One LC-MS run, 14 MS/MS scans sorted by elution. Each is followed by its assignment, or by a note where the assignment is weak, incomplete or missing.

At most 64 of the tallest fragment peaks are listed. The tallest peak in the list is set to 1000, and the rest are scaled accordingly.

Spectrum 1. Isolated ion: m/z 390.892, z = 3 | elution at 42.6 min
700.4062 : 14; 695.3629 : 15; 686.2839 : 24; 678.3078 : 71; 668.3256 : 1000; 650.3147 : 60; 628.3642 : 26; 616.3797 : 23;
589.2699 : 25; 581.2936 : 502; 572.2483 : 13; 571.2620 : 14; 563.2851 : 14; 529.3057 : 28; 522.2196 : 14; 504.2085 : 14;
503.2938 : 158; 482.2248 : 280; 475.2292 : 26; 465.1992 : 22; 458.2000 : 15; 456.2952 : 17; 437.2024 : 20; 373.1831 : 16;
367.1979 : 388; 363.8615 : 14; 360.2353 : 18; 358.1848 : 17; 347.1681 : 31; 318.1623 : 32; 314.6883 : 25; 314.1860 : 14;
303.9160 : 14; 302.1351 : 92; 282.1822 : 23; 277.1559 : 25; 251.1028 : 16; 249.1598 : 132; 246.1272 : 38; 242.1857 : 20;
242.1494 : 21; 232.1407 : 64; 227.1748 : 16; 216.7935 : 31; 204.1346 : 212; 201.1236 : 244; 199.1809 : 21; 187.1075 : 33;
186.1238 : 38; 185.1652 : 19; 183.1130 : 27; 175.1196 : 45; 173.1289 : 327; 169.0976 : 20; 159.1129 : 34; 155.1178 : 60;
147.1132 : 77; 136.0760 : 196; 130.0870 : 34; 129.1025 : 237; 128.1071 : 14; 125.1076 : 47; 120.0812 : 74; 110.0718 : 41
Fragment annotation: y(1) = 175.1196; y(2) = 232.1407; b(2) = 242.1857; y(3) = 347.1681; y(4)-NH3 = 458.2000; y(4) = 475.2292; y(5)-H2O = 571.2620; y(5)-NH3 = 572.2483; y(5) = 589.2699
Possible sequences:
1) LKLQVNQDGR, probability 90%
From protein: 1-phosphatidylinositol 4,5-bisphosphate phosphodiesterase beta-3 (Plcb3, P51432)

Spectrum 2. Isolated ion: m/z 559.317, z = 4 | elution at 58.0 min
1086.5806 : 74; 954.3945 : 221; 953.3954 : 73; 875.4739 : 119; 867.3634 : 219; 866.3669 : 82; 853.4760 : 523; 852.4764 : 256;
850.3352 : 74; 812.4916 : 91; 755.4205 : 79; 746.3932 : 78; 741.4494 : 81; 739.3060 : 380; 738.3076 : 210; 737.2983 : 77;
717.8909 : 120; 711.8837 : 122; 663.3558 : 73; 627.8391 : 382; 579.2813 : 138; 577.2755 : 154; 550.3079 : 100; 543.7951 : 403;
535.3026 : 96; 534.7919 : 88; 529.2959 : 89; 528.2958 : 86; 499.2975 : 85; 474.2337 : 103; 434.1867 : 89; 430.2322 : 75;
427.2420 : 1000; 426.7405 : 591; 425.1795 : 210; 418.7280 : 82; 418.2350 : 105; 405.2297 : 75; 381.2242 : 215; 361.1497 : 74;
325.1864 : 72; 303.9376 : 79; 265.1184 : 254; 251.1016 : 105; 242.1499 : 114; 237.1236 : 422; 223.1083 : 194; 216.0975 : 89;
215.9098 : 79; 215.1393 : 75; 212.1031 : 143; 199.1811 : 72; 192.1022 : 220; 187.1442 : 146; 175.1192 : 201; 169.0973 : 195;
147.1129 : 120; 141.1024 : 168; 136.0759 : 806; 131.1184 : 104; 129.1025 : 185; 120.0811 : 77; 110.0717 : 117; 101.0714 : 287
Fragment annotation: imm. H = 110.0717; y(1) = 175.1192; b(5) = 529.2959; y(10)-H2O^2+ = 534.7919; y(10)^2+ = 543.7951; y(12)^2+ = 627.8391; y(13)^2+ = 663.3558; y(14)^2+ = 711.8837; b(7) = 741.4494; b(8) = 812.4916; y(17)^2+ = 853.4760; y(10) = 1086.5806
Possible sequences:
1) AKSELVLAPAPAPAATHSPLHR, probability 90%
From protein: Sphingosine kinase 2 (Sphk2, Q9JIA7)
Another precursor seems to contribute: YTPNIFPHK [z=2] - y(1) = 147.1129; b(2) = 265.1184; y(3) = 381.2242; y(4) = 528.2958; y(6) = 755.4205; y(7) = 852.4764

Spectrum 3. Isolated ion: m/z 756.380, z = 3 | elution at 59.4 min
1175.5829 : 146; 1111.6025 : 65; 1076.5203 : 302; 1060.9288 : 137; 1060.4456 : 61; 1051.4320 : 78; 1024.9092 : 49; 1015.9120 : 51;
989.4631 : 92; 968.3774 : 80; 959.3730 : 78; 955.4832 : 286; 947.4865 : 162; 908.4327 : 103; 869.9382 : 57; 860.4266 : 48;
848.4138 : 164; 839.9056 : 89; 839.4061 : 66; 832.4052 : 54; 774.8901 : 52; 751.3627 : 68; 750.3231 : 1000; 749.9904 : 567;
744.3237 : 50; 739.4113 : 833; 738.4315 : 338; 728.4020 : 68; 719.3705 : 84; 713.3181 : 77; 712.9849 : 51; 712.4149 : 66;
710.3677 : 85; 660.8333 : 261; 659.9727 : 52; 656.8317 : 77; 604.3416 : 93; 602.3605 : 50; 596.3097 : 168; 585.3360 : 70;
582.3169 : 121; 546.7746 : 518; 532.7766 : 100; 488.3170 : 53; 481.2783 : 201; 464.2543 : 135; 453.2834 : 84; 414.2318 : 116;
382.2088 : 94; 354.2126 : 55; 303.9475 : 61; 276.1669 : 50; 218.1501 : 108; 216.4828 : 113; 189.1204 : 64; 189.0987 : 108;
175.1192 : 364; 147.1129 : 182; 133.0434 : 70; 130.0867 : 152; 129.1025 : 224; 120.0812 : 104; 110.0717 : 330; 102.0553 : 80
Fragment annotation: imm. E = 102.0553; imm. H = 110.0717; y(1) = 175.1192; b(9)^2+ = 546.7746; b(10)^2+ = 596.3097; y(5) = 604.3416; y(11)^2+ = 656.8317; b(11)^2+ = 660.8333; b(12)^2+ = 710.3677; y(6) = 719.3705; b(13)^2+ = 774.8901; b(14)^2+ = 832.4052; y(7) = 848.4138; y(8) = 947.4865; b(8) = 955.4832; y(9) = 1076.5203; y(10) = 1175.5829
Possible sequences:
1) LRQDLEAEHVEVEDTTLNR, probability 90%
From protein: BolA-like protein 2 (Bola2, Q8BGS2)

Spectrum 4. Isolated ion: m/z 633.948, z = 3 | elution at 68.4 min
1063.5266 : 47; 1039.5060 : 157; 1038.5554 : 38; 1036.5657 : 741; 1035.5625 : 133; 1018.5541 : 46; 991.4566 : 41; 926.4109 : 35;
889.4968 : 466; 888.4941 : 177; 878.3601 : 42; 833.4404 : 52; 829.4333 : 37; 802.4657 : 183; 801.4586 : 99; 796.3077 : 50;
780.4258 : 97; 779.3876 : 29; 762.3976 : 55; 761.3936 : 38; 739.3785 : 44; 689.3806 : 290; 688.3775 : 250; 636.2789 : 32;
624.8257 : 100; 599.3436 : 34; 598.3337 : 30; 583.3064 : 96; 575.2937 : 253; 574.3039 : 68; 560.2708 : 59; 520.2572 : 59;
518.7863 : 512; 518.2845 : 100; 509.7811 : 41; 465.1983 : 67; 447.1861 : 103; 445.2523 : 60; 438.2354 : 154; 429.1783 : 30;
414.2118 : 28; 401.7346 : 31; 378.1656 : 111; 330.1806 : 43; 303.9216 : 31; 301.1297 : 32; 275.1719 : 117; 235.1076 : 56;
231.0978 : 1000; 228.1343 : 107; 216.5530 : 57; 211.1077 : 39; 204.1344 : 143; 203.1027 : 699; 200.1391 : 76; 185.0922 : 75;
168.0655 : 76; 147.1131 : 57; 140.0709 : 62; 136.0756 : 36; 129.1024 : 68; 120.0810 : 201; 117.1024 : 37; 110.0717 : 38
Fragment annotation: imm. Y = 136.0756; y(5) = 636.2789; y(6) = 796.3077; b(7) = 878.3601; b(8) = 991.4566
Possible sequences:
1) ADRDQYELLC(+57.02)MDNTR, probability 90%
From protein: Inhibitor of carbonic anhydrase (Inhca, Q9DBD0)

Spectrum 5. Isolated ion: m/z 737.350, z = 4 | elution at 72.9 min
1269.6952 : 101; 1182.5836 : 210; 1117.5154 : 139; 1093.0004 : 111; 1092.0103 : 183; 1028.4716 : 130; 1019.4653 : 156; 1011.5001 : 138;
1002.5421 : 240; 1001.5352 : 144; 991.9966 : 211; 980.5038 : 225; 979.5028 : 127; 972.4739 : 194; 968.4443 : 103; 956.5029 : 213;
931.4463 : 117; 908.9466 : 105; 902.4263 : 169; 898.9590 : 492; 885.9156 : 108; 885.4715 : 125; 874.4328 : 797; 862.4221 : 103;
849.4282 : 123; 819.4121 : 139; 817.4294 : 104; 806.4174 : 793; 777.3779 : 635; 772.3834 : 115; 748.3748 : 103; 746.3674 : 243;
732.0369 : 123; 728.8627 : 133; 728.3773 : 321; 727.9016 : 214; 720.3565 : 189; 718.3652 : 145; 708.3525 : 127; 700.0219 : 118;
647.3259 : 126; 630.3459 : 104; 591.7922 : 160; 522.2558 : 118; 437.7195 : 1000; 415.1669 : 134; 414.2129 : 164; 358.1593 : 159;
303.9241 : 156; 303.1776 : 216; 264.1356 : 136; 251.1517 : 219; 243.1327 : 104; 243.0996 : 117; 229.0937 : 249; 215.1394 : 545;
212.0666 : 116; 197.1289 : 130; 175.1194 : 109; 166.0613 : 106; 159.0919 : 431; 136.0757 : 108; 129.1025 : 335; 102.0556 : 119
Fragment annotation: a(1) = 102.0556; y(1)-H2O = 129.1025; imm. Y = 136.0757; imm. W = 159.0919; a(2) = 215.1394; b(2) = 243.1327; y(7)^2+ = 437.7195; TEKY internal = 522.2558; b(6)-H2O = 746.3674; y(6) = 777.3779; y(7) = 874.4328; y(15)^2+ = 885.9156; b(8)-H2O = 972.4739; b(17)-NH3^2+ = 1028.4716; y(18)^2+ = 1092.0103
Possible sequences:
1) EITEKYPEWLQSHQDSTPPEQFEK, probability 60%

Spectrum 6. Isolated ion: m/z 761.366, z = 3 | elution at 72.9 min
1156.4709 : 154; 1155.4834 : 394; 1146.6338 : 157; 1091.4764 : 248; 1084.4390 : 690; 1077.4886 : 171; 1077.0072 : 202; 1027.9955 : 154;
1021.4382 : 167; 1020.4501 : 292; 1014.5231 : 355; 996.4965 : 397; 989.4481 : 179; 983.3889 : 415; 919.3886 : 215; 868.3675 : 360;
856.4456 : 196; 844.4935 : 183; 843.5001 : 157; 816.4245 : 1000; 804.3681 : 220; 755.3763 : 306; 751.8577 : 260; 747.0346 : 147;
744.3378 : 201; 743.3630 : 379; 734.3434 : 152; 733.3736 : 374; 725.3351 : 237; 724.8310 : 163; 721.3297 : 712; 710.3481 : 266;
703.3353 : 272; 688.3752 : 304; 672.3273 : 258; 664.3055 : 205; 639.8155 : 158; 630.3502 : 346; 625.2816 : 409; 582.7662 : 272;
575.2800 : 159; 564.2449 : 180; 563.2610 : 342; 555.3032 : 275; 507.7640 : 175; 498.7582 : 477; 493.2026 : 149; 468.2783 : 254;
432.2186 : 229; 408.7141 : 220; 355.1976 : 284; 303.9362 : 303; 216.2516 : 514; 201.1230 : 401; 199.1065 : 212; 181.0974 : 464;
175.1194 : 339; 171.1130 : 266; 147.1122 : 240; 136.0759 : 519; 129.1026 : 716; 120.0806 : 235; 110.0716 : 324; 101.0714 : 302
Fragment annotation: imm. Q = 101.0714; imm. Y = 136.0759; y(1) = 175.1194; PSAV internal = 355.1976; y(3) = 432.2186; b(5) = 468.2783; y(4) = 563.2610; PSAVGY internal = 575.2800; y(5) = 664.3055; b(7) = 688.3752; y(6) = 721.3297; y(13)-H2O^2+ = 724.8310; y(13)-H2O^2+ iso1 = 725.3351; y(7)-CH4SO = 804.3681; b(8) = 816.4245; y(7) = 868.3675; y(8)-CH4SO = 919.3886; y(8) = 983.3889; b(10)-H2O = 996.4965; b(10) = 1014.5231; y(9) = 1084.4390; y(10)-CH4SO = 1091.4764; y(10) = 1155.4834
Possible sequences:
1) IPSAVGYQPTLATDM(+15.99)GTMQER, probability 99%
From protein: ATP synthase F(1) complex catalytic subunit beta, mitochondrial (Atp5f1b, P56480)

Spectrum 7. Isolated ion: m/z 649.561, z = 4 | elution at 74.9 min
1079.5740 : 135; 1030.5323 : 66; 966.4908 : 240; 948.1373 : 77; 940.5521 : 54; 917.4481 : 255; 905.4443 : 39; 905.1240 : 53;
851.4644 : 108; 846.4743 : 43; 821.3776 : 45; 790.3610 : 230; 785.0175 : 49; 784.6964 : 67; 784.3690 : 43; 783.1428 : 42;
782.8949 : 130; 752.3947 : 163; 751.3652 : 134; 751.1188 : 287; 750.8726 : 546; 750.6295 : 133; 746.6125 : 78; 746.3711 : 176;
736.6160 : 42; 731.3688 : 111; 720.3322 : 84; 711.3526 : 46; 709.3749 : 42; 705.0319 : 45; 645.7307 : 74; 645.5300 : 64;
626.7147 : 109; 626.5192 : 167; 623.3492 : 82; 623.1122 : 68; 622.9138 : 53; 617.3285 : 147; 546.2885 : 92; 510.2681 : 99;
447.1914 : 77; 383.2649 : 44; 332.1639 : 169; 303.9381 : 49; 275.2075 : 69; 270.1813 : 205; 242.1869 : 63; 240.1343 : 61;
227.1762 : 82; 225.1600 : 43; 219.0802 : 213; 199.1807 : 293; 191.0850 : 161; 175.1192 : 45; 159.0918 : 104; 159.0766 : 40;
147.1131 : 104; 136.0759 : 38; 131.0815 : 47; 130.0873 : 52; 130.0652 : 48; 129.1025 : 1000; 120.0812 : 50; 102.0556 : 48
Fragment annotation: imm. E = 102.0556; imm. F = 120.0812; y(1) = 175.1192; a(2) = 199.1807; b(2) = 227.1762; b(7) = 709.3749; y(12)^2+ = 720.3322; y(21)^3+ = 790.3610; y(7) = 846.4743
Possible sequences:
1) IISNSGHSFNVDFDDTEDKSVLR, probability 60%

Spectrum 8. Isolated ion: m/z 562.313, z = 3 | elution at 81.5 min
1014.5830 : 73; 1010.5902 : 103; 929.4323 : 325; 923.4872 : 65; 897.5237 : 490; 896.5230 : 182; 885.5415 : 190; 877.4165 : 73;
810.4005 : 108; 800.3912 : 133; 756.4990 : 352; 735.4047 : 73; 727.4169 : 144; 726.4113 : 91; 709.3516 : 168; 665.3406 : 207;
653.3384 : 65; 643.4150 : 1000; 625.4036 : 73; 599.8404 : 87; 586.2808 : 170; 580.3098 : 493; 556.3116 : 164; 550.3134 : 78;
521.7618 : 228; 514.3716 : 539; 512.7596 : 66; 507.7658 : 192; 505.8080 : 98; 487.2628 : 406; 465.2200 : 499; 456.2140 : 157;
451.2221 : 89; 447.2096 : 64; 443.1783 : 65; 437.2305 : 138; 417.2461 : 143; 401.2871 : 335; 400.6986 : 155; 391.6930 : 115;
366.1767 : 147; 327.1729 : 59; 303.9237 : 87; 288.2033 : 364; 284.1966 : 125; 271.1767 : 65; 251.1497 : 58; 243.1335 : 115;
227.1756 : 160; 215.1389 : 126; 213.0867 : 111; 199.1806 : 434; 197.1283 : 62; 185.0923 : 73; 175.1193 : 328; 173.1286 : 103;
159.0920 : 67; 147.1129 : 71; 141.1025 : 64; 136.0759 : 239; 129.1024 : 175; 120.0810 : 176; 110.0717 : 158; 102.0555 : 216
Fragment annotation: imm. E = 102.0555; y(1) = 175.1193; PS internal = 185.0923; IL-CO internal = 199.1806; DP internal = 213.0867; EI-CO internal = 215.1389; IL internal = 227.1756; EI internal = 243.1335; y(2)-NH3 = 271.1767; y(2) = 288.2033; b(6)-H2O^2+ = 327.1729; b(7)-H2O^2+ = 391.6930; b(7)^2+ = 400.6986; y(3) = 401.2871; PSEE internal = 443.1783; b(8)-H2O^2+ = 456.2140; b(8)^2+ = 465.2200; b(4) = 487.2628; b(9)-H2O^2+ = 512.7596; y(4) = 514.3716; b(9)^2+ = 521.7618; precursor-H2O^3+ = 556.3116; b(10)^2+ = 586.2808; y(10)^2+ = 599.8404; y(5)-H2O = 625.4036; y(5) = 643.4150; b(6)-H2O = 653.3384; y(12)^2+ = 735.4047; y(6) = 756.4990; b(7) = 800.3912; y(7) = 885.5415; b(8) = 929.4323; y(8) = 1014.5830
Possible sequences:
1) SKRDPSEEIEILLR, probability 99%

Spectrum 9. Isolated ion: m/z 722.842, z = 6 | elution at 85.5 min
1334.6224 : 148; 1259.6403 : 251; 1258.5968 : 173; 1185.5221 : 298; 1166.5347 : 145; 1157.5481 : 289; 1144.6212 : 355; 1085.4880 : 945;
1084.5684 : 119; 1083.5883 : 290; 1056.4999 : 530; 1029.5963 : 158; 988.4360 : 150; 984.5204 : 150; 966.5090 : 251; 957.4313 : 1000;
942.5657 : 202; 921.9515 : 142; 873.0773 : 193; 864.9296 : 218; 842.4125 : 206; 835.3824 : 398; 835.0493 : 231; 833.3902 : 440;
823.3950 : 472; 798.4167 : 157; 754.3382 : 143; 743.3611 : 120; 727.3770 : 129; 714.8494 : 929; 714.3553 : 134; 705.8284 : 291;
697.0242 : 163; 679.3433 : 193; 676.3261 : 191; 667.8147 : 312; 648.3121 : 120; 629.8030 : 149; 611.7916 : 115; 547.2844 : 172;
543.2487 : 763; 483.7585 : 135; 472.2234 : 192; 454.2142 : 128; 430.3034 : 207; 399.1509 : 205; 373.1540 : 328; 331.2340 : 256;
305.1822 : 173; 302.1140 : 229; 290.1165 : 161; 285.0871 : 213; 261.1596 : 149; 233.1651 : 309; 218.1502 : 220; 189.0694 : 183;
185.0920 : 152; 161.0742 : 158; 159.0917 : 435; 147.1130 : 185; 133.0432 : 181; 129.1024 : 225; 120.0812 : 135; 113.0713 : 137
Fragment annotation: imm. F = 120.0812; imm. C(cam) = 133.0432; b(12)^2+ = 679.3433; y(20)^3+ = 835.0493; y(20)^3+ iso1 = 835.3824; y(14)^2+ = 864.9296; y(15)^2+ = 921.9515; b(25)^3+ = 988.4360
Possible sequences:
1) KILSAC(+57.02)EKNPTDAC(+57.02)QLNYDMHNPFDIC(+57.02)AASYRPIYR, probability 60%
Another precursor seems to contribute: GHPDLQGQPADDIFESIGDR [z=3] - y(5) = 547.2844; b(6) = 648.3121; y(6) = 676.3261; y(7) = 823.3950; b(8) = 833.3902; y(10) = 1166.5347; y(12) = 1334.6224

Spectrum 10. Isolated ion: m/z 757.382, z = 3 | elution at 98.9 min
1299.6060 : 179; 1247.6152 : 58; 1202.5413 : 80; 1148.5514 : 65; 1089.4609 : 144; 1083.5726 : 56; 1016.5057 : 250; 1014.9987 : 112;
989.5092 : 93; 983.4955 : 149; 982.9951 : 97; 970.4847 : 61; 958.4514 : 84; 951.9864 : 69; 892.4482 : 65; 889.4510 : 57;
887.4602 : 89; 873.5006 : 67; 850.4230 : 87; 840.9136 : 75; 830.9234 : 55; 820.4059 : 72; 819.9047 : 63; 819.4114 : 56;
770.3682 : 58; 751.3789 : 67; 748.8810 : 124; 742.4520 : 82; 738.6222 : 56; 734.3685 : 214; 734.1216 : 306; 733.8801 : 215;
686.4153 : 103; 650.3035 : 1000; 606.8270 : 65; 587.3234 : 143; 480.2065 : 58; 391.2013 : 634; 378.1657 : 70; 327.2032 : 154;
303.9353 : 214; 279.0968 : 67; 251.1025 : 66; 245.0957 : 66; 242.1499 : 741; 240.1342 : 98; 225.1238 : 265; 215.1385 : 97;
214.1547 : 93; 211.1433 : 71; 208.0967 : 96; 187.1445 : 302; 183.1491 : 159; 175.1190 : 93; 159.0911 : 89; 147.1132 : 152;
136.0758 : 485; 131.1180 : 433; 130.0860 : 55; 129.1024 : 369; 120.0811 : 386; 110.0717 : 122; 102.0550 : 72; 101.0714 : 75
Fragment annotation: imm. Q = 101.0714; imm. H = 110.0717; y(1)-H2O = 129.1024; y(1)-NH3 = 130.0860; imm. Y = 136.0758; y(1) = 147.1132; a(2) = 214.1547; b(2)-NH3 = 225.1238; b(2) = 242.1499; y(3)-CH4SO = 327.2032; DYV internal = 378.1657; y(3) = 391.2013; y(5) = 587.3234; precursor-H2O^3+ = 751.3789; y(13)^2+ = 819.4114; y(15)^2+ = 958.4514; y(8)-CH4SO = 970.4847; y(16)-CH4SO^2+ = 982.9951; y(16)-CH4SO^2+ iso1 = 983.4955; y(16)^2+ = 1014.9987; y(9)-CH4SO = 1083.5726
Possible sequences:
1) LQLDYVDLYIM(+15.99)HYPVPM(+15.99)K, probability 90%
From protein: Aldo-keto reductase family 1 member C13 (Akr1c13, Q8VC28)

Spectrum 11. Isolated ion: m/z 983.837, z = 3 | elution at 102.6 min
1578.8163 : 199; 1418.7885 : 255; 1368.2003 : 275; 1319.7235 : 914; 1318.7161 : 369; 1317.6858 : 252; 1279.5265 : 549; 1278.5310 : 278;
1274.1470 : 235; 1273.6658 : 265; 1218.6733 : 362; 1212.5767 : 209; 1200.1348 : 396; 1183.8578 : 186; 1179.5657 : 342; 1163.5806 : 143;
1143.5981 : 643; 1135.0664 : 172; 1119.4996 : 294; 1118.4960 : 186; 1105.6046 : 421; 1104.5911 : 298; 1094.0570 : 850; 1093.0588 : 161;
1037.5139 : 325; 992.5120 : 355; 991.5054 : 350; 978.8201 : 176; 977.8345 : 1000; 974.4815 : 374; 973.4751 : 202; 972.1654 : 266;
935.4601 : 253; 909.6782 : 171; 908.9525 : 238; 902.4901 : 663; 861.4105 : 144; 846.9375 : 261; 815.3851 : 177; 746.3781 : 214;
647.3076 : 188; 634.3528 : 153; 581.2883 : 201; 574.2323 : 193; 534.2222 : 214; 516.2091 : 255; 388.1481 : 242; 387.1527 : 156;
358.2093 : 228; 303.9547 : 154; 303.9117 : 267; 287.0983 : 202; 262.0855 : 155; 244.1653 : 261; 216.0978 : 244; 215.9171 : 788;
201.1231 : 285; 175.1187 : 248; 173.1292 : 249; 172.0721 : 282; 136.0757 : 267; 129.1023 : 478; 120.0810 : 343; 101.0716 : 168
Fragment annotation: a(1) = 101.0716; imm. F = 120.0810; y(1) = 175.1187; b(2) = 216.0978; b(4)-NH3 = 387.1527; b(5)-NH3 = 534.2222; b(6)-NH3 = 647.3076; b(7)-NH3 = 746.3781; y(8) = 902.4901; y(17)^2+ = 908.9525; y(18)^2+ = 973.4751; precursor-H2O^3+ = 977.8345; y(19)^2+ = 1037.5139; y(20)^2+ = 1094.0570; y(21)-NH3^2+ = 1135.0664; y(21)^2+ = 1143.5981; y(22)^2+ = 1200.1348; y(23)^2+ = 1273.6658
Possible sequences:
1) QSTSFLVLQEILESDGKGDPNKPSGFR, probability 90%
From protein: PDZ and LIM domain protein 1 (Pdlim1, O70400)
Another precursor seems to contribute: SLEEDIC(+57.02)SDTSFMFQR [z=2] - b(2) = 201.1231; b(5) = 574.2323; y(4) = 581.2883; y(6) = 815.3851; y(9) = 1118.4960; y(10) = 1278.5310

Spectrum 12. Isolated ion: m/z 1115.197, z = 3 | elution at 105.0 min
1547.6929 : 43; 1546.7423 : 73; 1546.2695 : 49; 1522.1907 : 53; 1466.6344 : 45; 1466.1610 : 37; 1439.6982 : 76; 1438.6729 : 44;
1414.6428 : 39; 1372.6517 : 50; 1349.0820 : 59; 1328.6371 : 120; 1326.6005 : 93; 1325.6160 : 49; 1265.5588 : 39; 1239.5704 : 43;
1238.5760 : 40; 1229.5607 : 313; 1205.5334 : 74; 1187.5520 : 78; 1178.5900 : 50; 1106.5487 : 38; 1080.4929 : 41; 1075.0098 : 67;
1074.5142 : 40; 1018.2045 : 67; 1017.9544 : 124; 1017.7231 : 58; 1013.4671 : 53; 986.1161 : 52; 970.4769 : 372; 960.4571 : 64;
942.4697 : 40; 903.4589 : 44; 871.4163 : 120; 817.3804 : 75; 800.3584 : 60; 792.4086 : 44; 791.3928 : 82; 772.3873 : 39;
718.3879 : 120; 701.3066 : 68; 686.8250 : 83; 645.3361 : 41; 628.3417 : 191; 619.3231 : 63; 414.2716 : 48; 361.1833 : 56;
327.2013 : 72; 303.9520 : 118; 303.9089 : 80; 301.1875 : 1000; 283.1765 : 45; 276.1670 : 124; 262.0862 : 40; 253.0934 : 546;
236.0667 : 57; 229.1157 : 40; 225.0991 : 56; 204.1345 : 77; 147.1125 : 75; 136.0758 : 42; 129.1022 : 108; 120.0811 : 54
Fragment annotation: imm. F = 120.0811; y(1)-H2O = 129.1022; y(1) = 147.1125; y(2) = 204.1345; a(2) = 225.0991; b(2) = 253.0934; y(3)-H2O = 283.1765; y(3) = 301.1875; PTK internal = 327.2013; y(4) = 414.2716; PFGFVA internal = 619.3231; y(6) = 645.3361; b(6) = 701.3066; b(7) = 800.3584; b(8) = 871.4163; y(8) = 960.4571; b(9) = 970.4769; b(19)^2+ = 1013.4671; y(9) = 1074.5142; y(21)^2+ = 1187.5520; y(10) = 1205.5334; y(12)-H2O = 1414.6428; b(27)^2+ = 1522.1907; y(28)^2+ = 1546.2695
Possible sequences:
1) DHPFGFVAVPTKNPDGTMNLMNWEC(+57.02)AIPGK, probability 90%
From protein: SUMO-conjugating enzyme UBC9 (Ube2i, P63280)

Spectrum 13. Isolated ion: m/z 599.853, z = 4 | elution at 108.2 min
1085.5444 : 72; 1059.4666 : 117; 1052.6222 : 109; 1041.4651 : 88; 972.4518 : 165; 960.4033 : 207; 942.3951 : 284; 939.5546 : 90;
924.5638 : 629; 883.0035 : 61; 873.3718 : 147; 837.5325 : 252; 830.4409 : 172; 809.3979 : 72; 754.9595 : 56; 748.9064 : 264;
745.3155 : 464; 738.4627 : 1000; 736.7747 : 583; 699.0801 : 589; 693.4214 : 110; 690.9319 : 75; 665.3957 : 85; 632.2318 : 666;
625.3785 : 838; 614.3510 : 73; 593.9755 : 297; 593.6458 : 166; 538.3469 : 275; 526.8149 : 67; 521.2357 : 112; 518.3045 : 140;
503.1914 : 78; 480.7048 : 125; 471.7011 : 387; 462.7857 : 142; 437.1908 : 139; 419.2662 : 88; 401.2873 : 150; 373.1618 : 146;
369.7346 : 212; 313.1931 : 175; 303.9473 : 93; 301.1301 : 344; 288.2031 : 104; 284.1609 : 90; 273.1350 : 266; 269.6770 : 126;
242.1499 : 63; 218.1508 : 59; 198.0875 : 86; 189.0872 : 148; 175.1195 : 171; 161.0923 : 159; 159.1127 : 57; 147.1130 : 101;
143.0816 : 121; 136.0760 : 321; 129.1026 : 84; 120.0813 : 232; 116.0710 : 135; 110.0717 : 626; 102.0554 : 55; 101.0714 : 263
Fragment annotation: imm. Q = 101.0714; imm. E = 102.0554; y(1)-H2O = 129.1026; y(1) = 147.1130; a(2) = 161.0923; b(2) = 189.0872; y(2) = 218.1508; b(3)-H2O = 284.1609; y(6) = 614.3510; y(18)^3+ = 665.3957; y(13)^2+ = 690.9319; y(19)^3+ = 699.0801; y(20)^3+ = 736.7747; y(14)^2+ = 754.9595
Possible sequences:
1) STITSREIQTAVRLLLPGELAK, probability 90%
Another precursor seems to contribute: HYSDELQSVISHLLR [z=3] - y(1) = 175.1195; y(2) = 288.2031; b(2) = 301.1301; y(3) = 401.2873; b(4) = 503.1914; y(4) = 538.3469; y(5) = 625.3785; b(5) = 632.2318; y(6) = 738.4627; b(6) = 745.3155; y(7) = 837.5325; b(7) = 873.3718; y(8) = 924.5638; b(8) = 960.4033; y(9) = 1052.6222

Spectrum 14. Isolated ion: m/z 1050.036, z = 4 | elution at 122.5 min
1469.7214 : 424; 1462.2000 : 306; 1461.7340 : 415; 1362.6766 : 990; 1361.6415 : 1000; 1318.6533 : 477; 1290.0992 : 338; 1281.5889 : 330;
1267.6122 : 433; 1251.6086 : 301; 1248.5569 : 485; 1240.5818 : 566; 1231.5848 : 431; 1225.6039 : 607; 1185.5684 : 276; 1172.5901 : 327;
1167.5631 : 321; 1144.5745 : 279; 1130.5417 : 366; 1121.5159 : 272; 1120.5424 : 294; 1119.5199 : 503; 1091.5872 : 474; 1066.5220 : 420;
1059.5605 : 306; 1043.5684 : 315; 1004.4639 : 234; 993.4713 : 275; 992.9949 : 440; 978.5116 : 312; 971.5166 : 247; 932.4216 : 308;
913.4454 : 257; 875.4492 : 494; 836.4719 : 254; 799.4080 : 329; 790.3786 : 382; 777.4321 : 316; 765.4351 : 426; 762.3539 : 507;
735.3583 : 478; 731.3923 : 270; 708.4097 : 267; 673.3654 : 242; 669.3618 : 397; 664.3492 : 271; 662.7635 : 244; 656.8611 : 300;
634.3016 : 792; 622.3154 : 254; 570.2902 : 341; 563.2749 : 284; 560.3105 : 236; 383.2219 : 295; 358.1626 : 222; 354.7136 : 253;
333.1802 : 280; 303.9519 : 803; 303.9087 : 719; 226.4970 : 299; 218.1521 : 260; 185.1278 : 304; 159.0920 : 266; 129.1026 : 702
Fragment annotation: imm. W = 159.0920; y(6)^2+ = 354.7136; y(7)^2+ = 383.2219; y(11)^2+ = 622.3154; b(5) = 664.3492; b(13)-NH3^2+ = 673.3654; y(6) = 708.4097; y(13)^2+ = 735.3583; y(7) = 765.4351; b(6) = 777.4321; y(14)^2+ = 799.4080; y(8) = 836.4719; b(9) = 978.5116; b(10) = 1091.5872; y(19)-NH3^2+ = 1121.5159; y(20)-NH3^2+ = 1185.5684; y(11)-H2O = 1225.6039; y(21)^2+ = 1267.6122; y(23)^2+ = 1361.6415; y(25)^2+ = 1461.7340; y(13) = 1469.7214
Possible sequences:
1) KYSVWIGGSILASLSTFQQM(+15.99)WISKPEYDEAGPSIVHR, probability 90%
From protein: Actin, gamma-enteric smooth muscle (Actg2, P63268)
Another precursor seems to contribute: ALEQQVEEMKTQLEELEDELQATEDAK [z=3] - b(2) = 185.1278; y(2) = 218.1521; y(3) = 333.1802; b(5) = 570.2902; b(6) = 669.3618; y(8) = 875.4492; y(10) = 1119.5199; y(11) = 1248.5569

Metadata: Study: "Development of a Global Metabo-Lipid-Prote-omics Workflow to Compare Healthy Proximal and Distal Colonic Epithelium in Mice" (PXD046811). The sample under study is from Mus musculus. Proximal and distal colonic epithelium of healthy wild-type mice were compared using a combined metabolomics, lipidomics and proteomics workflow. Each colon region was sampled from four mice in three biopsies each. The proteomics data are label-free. MTBE/MeOH/NH4Cl extraction; protein pellet lysed in urea, reduced, alkylated, trypsin digested, C18 desalted; nanoLC Q Exactive HF-X, DDA, positive mode. Recorded for this sample: genotype: wild type; health: healthy. Protein digestion was performed with trypsin. The instrument was Q Exactive HF-X, and the fragmentation method was HCD.